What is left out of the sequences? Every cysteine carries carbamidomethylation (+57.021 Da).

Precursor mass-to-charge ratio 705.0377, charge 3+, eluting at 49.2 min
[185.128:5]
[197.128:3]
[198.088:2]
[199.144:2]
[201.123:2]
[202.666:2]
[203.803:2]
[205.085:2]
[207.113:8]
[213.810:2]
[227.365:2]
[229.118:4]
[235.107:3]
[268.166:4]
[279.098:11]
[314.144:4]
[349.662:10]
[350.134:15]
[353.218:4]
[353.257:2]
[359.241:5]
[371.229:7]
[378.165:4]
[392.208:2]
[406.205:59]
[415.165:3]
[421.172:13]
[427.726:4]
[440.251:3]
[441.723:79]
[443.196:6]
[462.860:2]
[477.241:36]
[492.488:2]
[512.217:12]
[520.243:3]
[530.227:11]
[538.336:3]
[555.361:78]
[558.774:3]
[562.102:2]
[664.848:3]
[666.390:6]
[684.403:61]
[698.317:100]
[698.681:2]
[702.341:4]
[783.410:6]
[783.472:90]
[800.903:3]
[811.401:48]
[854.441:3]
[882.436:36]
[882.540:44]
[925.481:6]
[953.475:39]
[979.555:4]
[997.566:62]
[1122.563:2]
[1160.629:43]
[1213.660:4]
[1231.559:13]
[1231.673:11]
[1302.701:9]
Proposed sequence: M(+15.99)AE(-18.01)ISPALAAYDVVEPVALR
ID confidence: 70%
Other candidates: M(+15.99)AEIS(-18.01)PALAAYDVVEPVALR - 15%
Too few site-determining ions to place the modification firmly.
From protein: NADH-ubiquinone oxidoreductase 78 kDa subunit, mitochondrial (CTHT_0005960, G0RYA1) | Protein's organism: Chaetomium thermophilum | Measured neutral mass: 2112.091 Da
Labelled peaks under the best match: 185.128 (int. AL), 197.128 (int. PV), 199.144 (int. VV), 201.123 (int. IS), 207.113 (int. AY-CO), 229.118 (int. VE), 235.107 (int. AY), 268.166 (int. PVA), 279.098 (int. YD), 350.134 (int. AYD), 353.218 (int. PALA), 359.241 (y3), 378.165 (int. YDV), 421.172 (int. AAYD), 443.196 (b4), 512.217 (b5-H2O), 530.227 (b5), 538.336 (y5-NH3), 555.361 (y5), 666.390 (y6-H2O), 684.403 (y6), 698.317 (b7), 783.410 (a8), 783.472 (y7), 811.401 (b8), 854.441 (a9), 882.436 (b9), 882.540 (y8), 925.481 (a10), 953.475 (b10), 979.555 (y9-H2O), 997.566 (y9), 1160.629 (y10), 1213.660 (y11-H2O), 1231.559 (b12), 1231.673 (y11), 1302.701 (y12)

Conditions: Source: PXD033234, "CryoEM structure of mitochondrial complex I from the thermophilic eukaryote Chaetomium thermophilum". Organism of origin: Thermochaetoides thermophila. Conditions of this sample: material: purified mitochondrial complex I. Proteins were proteolysed with trypsin. Mass spectrometer Orbitrap Fusion Lumos, fragmentation HCD.